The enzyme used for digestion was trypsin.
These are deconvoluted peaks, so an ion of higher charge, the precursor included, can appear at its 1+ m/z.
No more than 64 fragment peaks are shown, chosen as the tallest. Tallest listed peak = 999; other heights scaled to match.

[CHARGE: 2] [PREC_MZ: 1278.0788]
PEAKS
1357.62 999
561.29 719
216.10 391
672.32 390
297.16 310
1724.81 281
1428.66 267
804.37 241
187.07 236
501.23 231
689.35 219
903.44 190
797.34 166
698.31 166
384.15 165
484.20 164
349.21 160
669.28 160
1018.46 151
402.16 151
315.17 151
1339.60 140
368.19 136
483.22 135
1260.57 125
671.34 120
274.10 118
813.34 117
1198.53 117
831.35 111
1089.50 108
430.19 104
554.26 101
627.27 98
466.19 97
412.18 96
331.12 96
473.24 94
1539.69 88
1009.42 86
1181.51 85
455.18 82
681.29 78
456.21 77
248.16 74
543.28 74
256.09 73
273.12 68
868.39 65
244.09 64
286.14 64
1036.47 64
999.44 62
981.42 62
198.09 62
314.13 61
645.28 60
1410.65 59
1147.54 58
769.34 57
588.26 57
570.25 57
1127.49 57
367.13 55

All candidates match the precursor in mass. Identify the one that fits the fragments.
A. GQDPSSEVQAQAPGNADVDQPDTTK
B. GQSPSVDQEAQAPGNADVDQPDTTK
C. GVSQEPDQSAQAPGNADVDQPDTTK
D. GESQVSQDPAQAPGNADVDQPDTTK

Candidate D, GESQVSQDPAQAPGNADVDQPDTTK. Matched b and y ions stand at 14 for A, 15 for B, 15 for C and 21 for D.

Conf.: very high
Ion assignments:
b2 187.07
int SQ-18 198.09
int SQ 216.10
int QD 244.09
y2 248.16
b3-18 256.09
b3 274.10
int ADV 286.14
int PAQ 297.16
int PDT 314.13
int SQV 315.17
int SQD 331.12
y3 349.21
int PAQA 368.19
b4-18 384.15
b4 402.16
int QDPA 412.18
int VSQD 430.19
a5 473.24
b5-18 483.22
b5-17 484.20
b5 501.23
y5-18 543.28
int PGNADV 554.26
y5 561.29
b6-18 570.25
b6 588.26
y6-18 671.34
y6-17 672.32
y6 689.35
b7-18 698.31
y7 804.37
b8-18 813.34
b8 831.35
y8 903.44
b10-18 981.42
b10 999.44
y9 1018.46
y10 1089.50
b11 1127.49
b12-17 1181.51
b12 1198.53
y12 1260.57
y13-18 1339.60
y13 1357.62
y14-18 1410.65
y14 1428.66
y15-17 1539.69
y17 1724.81